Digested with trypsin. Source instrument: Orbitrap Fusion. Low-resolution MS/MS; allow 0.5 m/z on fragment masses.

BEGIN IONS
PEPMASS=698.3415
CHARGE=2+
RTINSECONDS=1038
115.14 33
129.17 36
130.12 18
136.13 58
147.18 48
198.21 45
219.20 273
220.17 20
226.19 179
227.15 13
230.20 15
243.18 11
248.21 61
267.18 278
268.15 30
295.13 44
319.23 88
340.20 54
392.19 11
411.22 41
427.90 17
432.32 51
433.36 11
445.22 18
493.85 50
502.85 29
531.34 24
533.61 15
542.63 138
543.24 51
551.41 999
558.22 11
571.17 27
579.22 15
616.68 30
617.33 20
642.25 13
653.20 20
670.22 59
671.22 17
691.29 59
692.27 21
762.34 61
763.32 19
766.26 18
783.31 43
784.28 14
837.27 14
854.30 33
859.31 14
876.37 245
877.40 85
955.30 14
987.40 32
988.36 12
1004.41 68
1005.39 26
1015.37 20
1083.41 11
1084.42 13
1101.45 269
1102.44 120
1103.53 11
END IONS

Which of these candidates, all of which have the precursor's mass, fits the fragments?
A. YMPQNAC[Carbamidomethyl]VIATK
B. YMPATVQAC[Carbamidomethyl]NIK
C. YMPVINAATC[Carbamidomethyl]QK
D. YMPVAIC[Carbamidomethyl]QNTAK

Option A.

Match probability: 99%
Peak annotations: 129.17 y1-H2O | 147.18 y1 | 248.21 y2 | 267.18 a2 | 295.13 b2 | 319.23 y3 | 432.32 y4 | 433.36 y4 iso1 | 502.85 y9++ | 531.34 y5 | 551.41 y10++ | 691.29 y6 | 692.27 y6 iso1 | 762.34 y7 | 763.32 y7 iso1 | 876.37 y8 | 877.40 y8 iso1 | 987.40 y9-NH3 | 988.36 y9-NH3 iso1 | 1004.41 y9 | 1005.39 y9 iso1 | 1101.45 y10 | 1102.44 y10 iso1